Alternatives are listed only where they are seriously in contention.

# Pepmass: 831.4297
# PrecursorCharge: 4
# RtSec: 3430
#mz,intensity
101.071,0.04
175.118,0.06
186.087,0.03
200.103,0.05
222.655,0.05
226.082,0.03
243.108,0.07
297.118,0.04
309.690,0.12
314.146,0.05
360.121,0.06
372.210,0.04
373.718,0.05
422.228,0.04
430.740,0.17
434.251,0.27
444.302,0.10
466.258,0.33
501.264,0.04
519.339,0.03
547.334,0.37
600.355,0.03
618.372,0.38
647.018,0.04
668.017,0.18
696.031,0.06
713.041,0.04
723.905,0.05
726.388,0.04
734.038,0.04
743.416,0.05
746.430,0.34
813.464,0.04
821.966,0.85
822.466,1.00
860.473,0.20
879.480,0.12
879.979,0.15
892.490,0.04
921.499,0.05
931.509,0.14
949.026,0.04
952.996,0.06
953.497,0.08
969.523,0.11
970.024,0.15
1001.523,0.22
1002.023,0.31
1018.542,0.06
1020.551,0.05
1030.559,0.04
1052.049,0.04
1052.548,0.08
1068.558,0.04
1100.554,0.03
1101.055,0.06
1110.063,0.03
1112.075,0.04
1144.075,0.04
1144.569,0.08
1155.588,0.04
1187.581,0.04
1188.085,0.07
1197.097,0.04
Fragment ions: {"175.12": "y1", "444.30": "y3", "222.66": "y3²⁺", "743.42": "y6", "372.21": "y6²⁺", "723.91": "y12²⁺", "821.97": "y14²⁺", "879.48": "y15²⁺", "953.00": "y16²⁺", "1001.52": "y17²⁺", "668.02": "y17³⁺", "1052.05": "y18²⁺", "434.25": "b1", "547.33": "b2", "618.37": "b3", "746.43": "b4", "860.47": "b5", "931.51": "b6", "1018.54": "b7", "726.39": "y6-NH3", "813.46": "y14-NH3²⁺", "969.52": "y17-CH4SO²⁺", "1100.55": "y19-H2O²⁺", "1101.06": "y19-NH3²⁺", "1144.08": "y20-H2O²⁺", "1144.57": "y20-NH3²⁺", "1187.58": "y21-H2O²⁺", "1188.09": "y21-NH3²⁺", "600.36": "b3-H2O", "519.34": "a2", "186.09": "internal NA", "200.10": "internal AQ", "243.11": "internal QN", "314.15": "internal AQN", "360.12": "internal PM[Oxidation]D", "101.07": "Imm-Q", "822.47": "y14²⁺ iso1", "879.98": "y15²⁺ iso1", "953.50": "y16²⁺ iso1", "970.02": "y17-CH4SO²⁺ iso1", "1002.02": "y17²⁺ iso1", "1052.55": "y18²⁺ iso1"}
Sequence: [iTRAQ8plex]-ELAQNASSDTPM[Oxidation]DPVTFIQTLPSDLRR
Confidence: high
Chemical formula: C135[13C]7H232N39[15N]O49S
Calculated monoisotopic mass: 3321.6818 Da
Intensity explained: 82%
Bond coverage: 16 of 26
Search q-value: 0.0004
Observed mass: 3321.690 Da
Stretches of unproven order: S8-D9, P14-V15, T16-L21, P22-D24, L25-R26

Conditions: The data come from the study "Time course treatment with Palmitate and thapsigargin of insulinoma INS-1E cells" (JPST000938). In terms of species, the sample is from Rattus rattus. Experimental condition: material: INS-1E insulinoma cells; strain: INS-1E. enzyme=trypsin. Instrument used: LTQ Orbitrap Velos. Fragmentation used: HCD.